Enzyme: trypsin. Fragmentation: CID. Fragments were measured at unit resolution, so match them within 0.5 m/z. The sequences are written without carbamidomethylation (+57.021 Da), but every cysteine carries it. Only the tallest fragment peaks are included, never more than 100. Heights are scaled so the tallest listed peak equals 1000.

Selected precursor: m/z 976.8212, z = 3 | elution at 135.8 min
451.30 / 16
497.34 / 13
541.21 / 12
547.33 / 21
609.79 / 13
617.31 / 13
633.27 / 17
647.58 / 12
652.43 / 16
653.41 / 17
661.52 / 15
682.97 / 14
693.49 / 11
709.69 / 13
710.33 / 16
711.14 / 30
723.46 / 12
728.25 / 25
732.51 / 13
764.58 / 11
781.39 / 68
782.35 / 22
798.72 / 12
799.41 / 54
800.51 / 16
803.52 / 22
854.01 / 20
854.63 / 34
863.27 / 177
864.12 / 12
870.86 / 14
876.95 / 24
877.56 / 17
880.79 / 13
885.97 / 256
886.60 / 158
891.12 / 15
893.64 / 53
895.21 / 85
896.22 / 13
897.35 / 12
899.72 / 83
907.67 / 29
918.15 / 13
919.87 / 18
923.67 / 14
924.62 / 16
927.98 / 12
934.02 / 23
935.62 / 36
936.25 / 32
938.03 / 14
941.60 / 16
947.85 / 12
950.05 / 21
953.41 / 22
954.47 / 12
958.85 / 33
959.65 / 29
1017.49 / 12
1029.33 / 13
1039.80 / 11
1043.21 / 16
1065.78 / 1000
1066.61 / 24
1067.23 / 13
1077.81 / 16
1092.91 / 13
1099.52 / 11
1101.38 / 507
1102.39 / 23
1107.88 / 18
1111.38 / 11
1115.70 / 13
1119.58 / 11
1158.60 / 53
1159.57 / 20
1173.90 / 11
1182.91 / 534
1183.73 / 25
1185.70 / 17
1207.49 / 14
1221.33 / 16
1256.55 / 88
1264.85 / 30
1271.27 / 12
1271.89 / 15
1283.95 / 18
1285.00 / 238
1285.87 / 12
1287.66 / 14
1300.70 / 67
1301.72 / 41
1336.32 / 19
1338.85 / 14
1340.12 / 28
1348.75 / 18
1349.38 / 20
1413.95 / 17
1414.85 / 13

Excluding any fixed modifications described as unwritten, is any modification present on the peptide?
Yes, a heavy SILAC label on K26.

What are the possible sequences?
TMQGFYAPYVPGWDTHGLPIEQALTK[+8.0142]
Certainty: 98%
Other candidates: n/a

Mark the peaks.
{"b5-H2O": 547.33, "b6": 728.25, "b7-H2O": 781.39, "b7": 799.41, "b7+i": 800.51, "y16^2": 885.97, "y24^3": 899.72, "y8": 907.67, "y17^2": 935.62, "y19^2": 1065.78, "y20^2": 1101.38, "b10": 1158.60, "b10+i": 1159.57, "y21^2": 1182.91, "y22^2": 1256.55, "y23^2": 1285.00}